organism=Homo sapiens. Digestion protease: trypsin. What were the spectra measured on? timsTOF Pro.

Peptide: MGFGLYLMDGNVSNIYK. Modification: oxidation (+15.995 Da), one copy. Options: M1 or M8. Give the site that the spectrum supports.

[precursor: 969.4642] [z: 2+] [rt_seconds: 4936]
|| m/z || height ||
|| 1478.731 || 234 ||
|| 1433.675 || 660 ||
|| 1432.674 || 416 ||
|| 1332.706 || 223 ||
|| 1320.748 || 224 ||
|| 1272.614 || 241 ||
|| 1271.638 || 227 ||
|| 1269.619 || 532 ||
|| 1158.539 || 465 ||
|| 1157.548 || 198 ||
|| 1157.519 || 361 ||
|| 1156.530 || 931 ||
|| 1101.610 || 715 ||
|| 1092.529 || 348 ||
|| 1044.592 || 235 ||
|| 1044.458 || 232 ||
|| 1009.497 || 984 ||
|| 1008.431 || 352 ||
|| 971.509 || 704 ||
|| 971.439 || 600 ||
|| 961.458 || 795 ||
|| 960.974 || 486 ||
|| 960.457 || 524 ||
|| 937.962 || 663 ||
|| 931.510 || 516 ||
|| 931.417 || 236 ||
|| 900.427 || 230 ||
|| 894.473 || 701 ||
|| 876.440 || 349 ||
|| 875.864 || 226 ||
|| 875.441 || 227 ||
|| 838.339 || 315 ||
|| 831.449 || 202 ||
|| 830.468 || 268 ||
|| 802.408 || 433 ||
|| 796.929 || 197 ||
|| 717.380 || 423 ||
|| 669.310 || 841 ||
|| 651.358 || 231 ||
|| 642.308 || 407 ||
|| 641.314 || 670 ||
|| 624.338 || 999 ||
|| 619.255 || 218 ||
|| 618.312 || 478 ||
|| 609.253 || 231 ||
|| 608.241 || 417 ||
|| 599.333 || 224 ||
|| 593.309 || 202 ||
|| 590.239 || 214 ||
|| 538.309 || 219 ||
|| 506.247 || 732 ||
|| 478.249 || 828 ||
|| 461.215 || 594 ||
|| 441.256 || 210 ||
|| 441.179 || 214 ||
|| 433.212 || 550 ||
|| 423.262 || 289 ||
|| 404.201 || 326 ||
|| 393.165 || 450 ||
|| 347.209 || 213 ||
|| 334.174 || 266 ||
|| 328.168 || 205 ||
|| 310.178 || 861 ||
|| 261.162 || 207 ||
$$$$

MGFGLYLM[Oxidation]DGNVSNIYK, modified at M8. The observation of b5 at 506.247, b6 at 669.310 and y10 at 1156.530 is consistent with M8 and inconsistent with M1.

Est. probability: 0.99
Assigned peaks:
| m/z | ion |
|---|---|
| 310.18 | y2 |
| 393.17 | b4 |
| 423.26 | y3 |
| 478.25 | a5 |
| 506.25 | b5 |
| 624.34 | y5 |
| 641.31 | a6 |
| 669.31 | b6 |
| 875.44 | y15 2+ |
| 894.47 | y8 |
| 960.46 | precursor-H2O 2+ |
| 1009.50 | y9 |
| 1044.46 | b9 |
| 1156.53 | y10 |
| 1269.62 | y11 |
| 1432.67 | y12 |
| 1433.68 | y12 M+1 |